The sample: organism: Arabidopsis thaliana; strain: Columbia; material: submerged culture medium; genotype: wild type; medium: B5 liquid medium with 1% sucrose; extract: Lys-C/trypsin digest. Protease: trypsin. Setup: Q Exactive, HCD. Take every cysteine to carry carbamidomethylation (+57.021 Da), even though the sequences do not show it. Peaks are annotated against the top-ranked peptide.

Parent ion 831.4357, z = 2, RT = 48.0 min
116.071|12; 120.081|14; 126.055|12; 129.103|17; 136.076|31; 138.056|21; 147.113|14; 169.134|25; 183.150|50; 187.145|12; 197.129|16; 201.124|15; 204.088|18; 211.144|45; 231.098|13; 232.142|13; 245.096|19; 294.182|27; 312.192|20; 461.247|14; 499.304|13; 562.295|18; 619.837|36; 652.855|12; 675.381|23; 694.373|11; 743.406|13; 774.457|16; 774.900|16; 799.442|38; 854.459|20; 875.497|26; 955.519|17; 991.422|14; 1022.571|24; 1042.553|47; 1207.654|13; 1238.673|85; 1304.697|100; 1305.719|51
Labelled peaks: [(461.247, "y4"), (562.295, "y5 +T"), (675.381, "y6 +I"), (774.457, "y7 +V"), (875.497, "y8 +T"), (1022.571, "y9 +F"), (1207.654, "y11 +GQ"), (1304.697, "y12 +P"), (652.855, "y12^2+"), (774.900, "y14^2+ +PM(+15.99)"), (211.144, "b2 +LP"), (294.182, "b3-CH4SO"), (183.150, "a2"), (799.442, "precursor-CH4SO^2+"), (120.081, "Imm-F")]
Candidate: LPM(+15.99)PGQFTVITAQSR [99%]
Calculated monoisotopic mass: 1660.8607 Da
Precursor error: -2.3 ppm
Intensity explained: 44%
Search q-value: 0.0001
Observed mass: 1660.857 Da
Residues the ladder does not order: G5-Q6, A12-R15